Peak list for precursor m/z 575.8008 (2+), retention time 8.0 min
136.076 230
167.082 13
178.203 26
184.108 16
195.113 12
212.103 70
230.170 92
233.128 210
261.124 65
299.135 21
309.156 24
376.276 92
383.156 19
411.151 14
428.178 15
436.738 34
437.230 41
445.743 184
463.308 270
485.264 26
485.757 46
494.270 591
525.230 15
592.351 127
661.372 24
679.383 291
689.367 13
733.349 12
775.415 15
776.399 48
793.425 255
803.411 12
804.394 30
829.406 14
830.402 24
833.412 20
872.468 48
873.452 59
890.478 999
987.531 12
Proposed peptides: {"YPPNSESK(tmt)": 0.99}
Modified residues: a TMT 6/10/11-plex tag on K8 | Mass error: +0.1 ppm | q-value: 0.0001
Assignments: 890.478: y6, 494.270: y7²⁺, 679.383: y4, 463.308: y2, 793.425: y5, 136.076: imm(Y), 233.128: a2, 445.743: y6²⁺, 592.351: y3, 376.276: y1, 230.170: tag ion, 212.103: int(PN), 261.124: b2, 873.452: y6-NH3, 872.468: y6-H2O, 776.399: y5-NH3, 485.757: y7-NH3²⁺, 437.230: y6-NH3²⁺, 436.738: y6-H2O²⁺, 485.264: y7-H2O²⁺, 661.372: y4-H2O, 309.156: int(PPN), 299.135: int(PNS), 184.108: int(PN-CO), 525.230: int(PPNSE), 775.415: y5-H2O, 428.178: int(PNSE), 195.113: int(PP), 987.531: y7

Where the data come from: This sample is of Mus musculus origin. Study of how liver-specific loss of the biotin ligase Hlcs, which removes all biotin-dependent carboxylation, changes the liver proteome. Livers of 24 h fasted Hlcs floxed mice injected with eGFP (control) or iCre virus were pooled in one TMT 10-plex set and fractionated into 24 fractions. Experimental condition: run type: fraction series; material: liver; genotype: Hlcs floxed; time: 24 h fasted; tmt mix: eGFP-injected control and iCre-injected Hlcs liver knockout; fraction: 1. Proteins were digested with trypsin. Which instrument and fragmentation? Orbitrap Fusion Lumos and HCD.